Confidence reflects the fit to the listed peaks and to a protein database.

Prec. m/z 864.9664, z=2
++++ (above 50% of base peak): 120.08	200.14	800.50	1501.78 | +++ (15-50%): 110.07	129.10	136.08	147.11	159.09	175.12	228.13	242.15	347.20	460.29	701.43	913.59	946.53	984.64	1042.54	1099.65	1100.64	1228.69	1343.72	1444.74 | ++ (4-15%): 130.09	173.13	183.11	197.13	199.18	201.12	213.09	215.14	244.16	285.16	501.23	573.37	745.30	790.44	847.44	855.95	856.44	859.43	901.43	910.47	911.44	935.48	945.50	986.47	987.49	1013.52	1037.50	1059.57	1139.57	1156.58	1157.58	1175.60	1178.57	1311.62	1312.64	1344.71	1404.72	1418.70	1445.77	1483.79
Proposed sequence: (+57.02)-GLGTDEDAIVQLLTAR (35%)
Precursor neutral mass: 1727.918 Da
Assignments: 175.12 -> y1, 197.13 -> int. LT-H2O, 200.14 -> a2, 215.14 -> int. LT, 228.13 -> b2, 242.15 -> int. QL, 285.16 -> b3, 347.20 -> y3, 460.29 -> y4, 501.23 -> b5, 573.37 -> y5, 701.43 -> y6, 745.30 -> b7, 800.50 -> y7, 855.95 -> p-H2O^2+, 856.44 -> p-NH3^2+, 913.59 -> y8, 984.64 -> y9, 1099.65 -> y10, 1228.69 -> y11, 1343.72 -> y12, 1444.74 -> y13, 1483.79 -> y14-H2O, 1501.78 -> y14

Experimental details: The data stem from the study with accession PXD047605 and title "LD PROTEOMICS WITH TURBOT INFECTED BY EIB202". Derived from Scophthalmus maximus. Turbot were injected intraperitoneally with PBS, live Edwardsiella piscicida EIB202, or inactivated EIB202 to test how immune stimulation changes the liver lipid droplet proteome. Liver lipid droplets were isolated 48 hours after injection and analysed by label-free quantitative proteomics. Experimental condition: material: liver lipid droplets; time: 48 hours post-injection; treatment: PBS injection (control). Proteins were digested with trypsin. Acquisition: HCD on Q Exactive HF.